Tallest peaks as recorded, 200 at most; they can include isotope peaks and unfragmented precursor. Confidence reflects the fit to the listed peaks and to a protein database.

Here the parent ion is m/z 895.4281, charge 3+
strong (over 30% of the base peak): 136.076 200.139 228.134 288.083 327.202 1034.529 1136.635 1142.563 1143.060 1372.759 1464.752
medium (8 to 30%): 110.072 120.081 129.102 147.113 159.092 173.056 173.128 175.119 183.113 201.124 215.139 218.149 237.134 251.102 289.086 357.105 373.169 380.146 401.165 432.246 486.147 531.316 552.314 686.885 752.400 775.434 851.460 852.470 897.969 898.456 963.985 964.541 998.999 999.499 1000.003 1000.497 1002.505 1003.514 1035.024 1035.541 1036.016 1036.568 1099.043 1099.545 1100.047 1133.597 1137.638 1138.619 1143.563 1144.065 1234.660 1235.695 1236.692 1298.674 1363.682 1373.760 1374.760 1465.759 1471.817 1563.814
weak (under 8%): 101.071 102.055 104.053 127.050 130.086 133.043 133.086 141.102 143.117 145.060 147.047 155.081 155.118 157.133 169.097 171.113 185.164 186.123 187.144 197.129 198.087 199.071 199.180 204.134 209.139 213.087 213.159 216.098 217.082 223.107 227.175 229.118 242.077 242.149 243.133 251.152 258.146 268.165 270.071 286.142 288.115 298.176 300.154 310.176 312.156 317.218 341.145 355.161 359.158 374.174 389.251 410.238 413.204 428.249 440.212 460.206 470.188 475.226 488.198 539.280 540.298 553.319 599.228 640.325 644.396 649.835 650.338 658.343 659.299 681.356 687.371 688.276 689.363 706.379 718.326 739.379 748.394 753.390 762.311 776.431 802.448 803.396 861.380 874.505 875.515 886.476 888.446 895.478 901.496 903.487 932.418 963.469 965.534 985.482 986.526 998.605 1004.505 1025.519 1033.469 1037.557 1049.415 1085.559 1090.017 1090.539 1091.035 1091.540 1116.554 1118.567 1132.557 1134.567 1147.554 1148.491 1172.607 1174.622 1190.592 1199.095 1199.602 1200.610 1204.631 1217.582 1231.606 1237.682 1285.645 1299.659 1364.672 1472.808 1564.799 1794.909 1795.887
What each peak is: y1 +R 175.119, y3 +LT 389.251, y4 +Y 552.314, y5 +E 681.356, y6 +A 752.400, y7 +V 851.460, y8 +L 964.541, y10 +TA 1136.635, y11 +V 1235.695, y12 +H 1372.759, y12++ 686.885, y13 +V 1471.817, y15 +C[+57.0215]Y 1794.909, y15++ 897.969, y16++ +M 963.469, y17++ +A 998.999, y18++ +A 1034.529, y19++ +E 1099.043, y20++ +S 1142.563, y21++ +L 1199.095, b2 +N[+0.9840]G 173.056, b3 +D 288.083, b4 +L 401.165, b5 +S 488.198, b7 +EA 688.276, y3-H2O++ 186.123, y18-H2O++ 1025.519, y19-H2O++ 1090.017, y19-NH3++ 1090.539, y21-NH3++ 1190.592, b3-H2O 270.071, b5-H2O 470.188, b6-H2O 599.228, a2 145.060, a4 373.169, a5 460.206, internal GDL 286.142, internal VAE 300.154, internal SEAA 359.158, imm E 102.055, imm M 104.053, imm H 110.072, imm C(cam) 133.043, imm Y 136.076, b3 13C 289.086, a4 13C 374.174, y4 13C 553.319, y7 13C 852.470, y17++ 13C 999.499, y17++ 13C2 1000.003, y17++ 13C3 1000.497, y18++ 13C 1035.024, y19-NH3++ 13C 1091.035, y19-NH3++ 13C2 1091.540, y19++ 13C 1099.545, y19++ 13C2 1100.047, y10 13C 1137.638, y20++ 13C 1143.060, y20++ 13C2 1143.563, y20++ 13C3 1144.065, y21++ 13C 1199.602, y11 13C 1236.692, y12 13C 1373.760, y12 13C2 1374.760, y13 13C 1472.808
Leading candidate: N[+0.9840]GDLSEAAMC[+57.0215]YVHVTALVAEYLTR
Estimated confidence: highly likely, 95%
Molecular formula: C116H182N30O39S2
Calculated mass: 2683.2622 Da
Precursor error: +0.1 ppm
Matched intensity: 46%
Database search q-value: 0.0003
Measured neutral mass: 2683.262 Da
Order not fixed by the main ion series: N1-G2, C10-Y11, T15-A16, L22-T23

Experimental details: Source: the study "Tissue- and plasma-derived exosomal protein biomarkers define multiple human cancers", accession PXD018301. The study covers Homo sapiens and Mus musculus. Experimental condition: strain: 4T1 (breast cancer cell line); material: exosomes from cell culture supernatant; extract: sequential ultracentrifugation, tryptic digest. Protein digestion was performed with trypsin. MS/MS fragmentation: HCD.